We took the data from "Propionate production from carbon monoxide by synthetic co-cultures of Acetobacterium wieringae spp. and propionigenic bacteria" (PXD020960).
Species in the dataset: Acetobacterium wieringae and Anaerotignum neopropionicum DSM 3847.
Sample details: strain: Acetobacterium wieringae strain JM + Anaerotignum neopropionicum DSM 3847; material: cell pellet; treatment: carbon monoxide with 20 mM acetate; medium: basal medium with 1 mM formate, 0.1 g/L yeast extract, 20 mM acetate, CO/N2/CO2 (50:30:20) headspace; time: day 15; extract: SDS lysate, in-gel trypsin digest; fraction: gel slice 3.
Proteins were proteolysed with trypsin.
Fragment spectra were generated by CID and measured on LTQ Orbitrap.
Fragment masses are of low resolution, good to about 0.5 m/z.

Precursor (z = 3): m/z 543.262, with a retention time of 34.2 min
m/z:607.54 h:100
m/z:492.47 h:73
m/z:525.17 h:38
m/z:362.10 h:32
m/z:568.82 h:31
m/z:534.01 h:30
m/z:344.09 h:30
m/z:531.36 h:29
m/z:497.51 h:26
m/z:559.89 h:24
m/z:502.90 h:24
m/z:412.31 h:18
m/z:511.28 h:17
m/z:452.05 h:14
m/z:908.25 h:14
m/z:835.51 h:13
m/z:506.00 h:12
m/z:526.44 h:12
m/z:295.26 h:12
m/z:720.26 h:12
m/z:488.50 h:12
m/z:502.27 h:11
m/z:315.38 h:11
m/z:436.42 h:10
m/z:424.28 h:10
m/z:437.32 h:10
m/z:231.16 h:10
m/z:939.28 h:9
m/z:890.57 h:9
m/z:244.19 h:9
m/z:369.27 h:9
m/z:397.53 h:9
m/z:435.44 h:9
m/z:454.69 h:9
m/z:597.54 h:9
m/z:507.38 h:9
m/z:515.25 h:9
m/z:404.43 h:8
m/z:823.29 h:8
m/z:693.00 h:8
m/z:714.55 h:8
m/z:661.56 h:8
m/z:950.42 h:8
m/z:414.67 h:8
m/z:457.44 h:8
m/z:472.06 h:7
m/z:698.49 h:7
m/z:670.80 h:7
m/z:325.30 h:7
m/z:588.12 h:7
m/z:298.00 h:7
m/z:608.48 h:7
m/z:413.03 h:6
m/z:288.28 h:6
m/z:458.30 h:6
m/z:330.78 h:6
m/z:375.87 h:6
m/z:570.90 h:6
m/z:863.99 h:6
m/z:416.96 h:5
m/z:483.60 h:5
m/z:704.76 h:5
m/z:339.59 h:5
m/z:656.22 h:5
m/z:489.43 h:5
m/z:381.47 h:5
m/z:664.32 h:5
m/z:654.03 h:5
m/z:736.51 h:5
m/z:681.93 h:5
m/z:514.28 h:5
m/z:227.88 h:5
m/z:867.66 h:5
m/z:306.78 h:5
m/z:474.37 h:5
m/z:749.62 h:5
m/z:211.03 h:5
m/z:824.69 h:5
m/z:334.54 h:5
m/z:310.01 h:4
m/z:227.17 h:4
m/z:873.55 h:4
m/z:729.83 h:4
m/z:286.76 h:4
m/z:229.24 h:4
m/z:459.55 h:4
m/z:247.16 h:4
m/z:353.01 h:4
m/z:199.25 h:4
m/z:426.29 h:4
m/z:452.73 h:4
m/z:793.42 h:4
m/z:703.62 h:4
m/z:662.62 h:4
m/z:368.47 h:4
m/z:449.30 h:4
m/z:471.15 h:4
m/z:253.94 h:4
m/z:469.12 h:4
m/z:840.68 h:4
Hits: {"TVHNPEDDLDGFIR": 0.99}
Monoisotopic mass: 1626.7638 Da
Intensity explained: 38%
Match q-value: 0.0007
Stretches of unproven order: T1-V2, H3-N4, P5-E6, I13-R14
Fragment annotation:
288.28: y_2
397.53: b_7++
435.44: y_3
452.05: b_4
454.69: b_8++
492.47: y_4
502.27: b_9-H2O++
511.28: b_9++
531.36: y_9-H2O++ or b_5-H2O
559.89: b_10-H2O++
568.82: b_10++
597.54: b_11++
607.54: y_5
608.48: y_5 13C
714.55: y_12++
720.26: y_6
793.42: b_7
835.51: y_7
908.25: b_8
950.42: y_8